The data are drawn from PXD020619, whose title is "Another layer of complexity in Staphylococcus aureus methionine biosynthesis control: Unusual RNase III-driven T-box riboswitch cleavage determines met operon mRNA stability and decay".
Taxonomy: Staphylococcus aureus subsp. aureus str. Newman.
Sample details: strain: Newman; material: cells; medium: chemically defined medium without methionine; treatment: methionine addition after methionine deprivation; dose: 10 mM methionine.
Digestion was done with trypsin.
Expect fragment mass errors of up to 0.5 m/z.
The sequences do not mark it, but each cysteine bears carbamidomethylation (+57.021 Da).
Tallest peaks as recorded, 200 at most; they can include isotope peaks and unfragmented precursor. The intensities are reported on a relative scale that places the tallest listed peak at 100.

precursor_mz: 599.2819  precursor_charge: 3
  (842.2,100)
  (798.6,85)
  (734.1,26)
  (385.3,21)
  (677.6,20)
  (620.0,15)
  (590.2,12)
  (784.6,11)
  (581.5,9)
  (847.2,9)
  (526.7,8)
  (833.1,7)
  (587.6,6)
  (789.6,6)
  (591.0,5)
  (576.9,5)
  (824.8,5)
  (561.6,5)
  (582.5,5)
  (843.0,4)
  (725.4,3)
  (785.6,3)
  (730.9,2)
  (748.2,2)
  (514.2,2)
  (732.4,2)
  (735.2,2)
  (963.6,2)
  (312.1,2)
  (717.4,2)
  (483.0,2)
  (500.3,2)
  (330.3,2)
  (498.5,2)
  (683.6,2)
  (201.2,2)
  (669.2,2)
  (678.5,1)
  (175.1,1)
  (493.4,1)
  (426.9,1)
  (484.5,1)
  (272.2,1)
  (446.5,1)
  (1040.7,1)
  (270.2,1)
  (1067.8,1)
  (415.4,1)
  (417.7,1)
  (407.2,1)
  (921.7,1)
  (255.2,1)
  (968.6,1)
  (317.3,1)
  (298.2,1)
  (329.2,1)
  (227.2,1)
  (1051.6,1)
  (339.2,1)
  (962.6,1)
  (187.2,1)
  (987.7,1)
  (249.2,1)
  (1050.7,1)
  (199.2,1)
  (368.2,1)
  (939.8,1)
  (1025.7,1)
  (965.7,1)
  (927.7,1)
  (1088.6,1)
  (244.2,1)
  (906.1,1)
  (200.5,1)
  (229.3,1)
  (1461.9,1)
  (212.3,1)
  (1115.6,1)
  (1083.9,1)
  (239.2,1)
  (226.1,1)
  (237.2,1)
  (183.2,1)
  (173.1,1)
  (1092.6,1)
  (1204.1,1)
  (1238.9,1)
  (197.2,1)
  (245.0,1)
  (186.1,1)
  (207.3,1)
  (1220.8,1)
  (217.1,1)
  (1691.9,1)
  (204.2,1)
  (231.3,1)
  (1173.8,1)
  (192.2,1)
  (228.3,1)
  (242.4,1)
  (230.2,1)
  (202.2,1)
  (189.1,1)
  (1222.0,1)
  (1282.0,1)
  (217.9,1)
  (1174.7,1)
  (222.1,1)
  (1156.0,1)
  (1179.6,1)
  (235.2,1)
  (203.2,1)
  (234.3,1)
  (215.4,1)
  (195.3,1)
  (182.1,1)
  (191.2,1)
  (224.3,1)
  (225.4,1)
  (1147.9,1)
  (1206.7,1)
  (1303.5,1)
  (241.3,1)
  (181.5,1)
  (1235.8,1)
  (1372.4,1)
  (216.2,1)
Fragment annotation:
963.6: y7
620.0: y9 2+ +FK
677.6: y10 2+ +D
734.1: y11 2+ +L
798.6: y12 2+ +E
842.2: y13 2+ +S
561.6: y13 3+
789.6: y12-H2O 2+
526.7: y12-H2O 3+
833.1: y13-H2O 2+
Leading candidate: ISELDFKENECHFK
Reliability: confident, 99%
Mods: only the fixed ones; Molecular formula: C79H118N20O26S; Monoisotopic mass: 1794.8247 Da; Mass error: -0.5 ppm; Share of listed intensity explained: 62%; Source protein: tRNA pseudouridine synthase B (truB, A6QGH0); Position in protein: 155-168; Measured neutral mass: 1794.824 Da; Residues whose order the peaks leave open: F6-K7, E8-K14